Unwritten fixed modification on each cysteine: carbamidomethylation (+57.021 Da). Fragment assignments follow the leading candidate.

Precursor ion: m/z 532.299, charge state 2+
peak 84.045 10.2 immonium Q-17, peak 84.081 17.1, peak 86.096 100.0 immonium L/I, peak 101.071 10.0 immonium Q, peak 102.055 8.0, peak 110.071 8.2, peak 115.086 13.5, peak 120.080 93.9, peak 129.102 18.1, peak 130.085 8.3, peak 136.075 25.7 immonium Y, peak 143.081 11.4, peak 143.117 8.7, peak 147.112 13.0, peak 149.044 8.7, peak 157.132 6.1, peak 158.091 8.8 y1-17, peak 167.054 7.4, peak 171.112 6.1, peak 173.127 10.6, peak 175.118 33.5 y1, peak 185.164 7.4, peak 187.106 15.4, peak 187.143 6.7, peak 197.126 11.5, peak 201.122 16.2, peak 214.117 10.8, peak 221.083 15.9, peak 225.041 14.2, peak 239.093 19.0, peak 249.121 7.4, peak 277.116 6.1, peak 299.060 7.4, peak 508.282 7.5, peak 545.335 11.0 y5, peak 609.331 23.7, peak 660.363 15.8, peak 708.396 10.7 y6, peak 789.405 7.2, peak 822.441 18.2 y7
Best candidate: IQNYSIAVR - 98%
Monoisotopic mass: 1062.5822 Da; Cleavages seen: 4 of 8; Observed mass: 1062.583 Da; Residues whose order the peaks leave open: I1-Q2, S5-V8

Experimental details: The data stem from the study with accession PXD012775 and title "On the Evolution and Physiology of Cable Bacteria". Derived from Candidatus Electronema. The digestion used trypsin. Instrument for these spectra: Q Exactive. Fragments with a clear isotope pattern were recalculated as singly charged ions.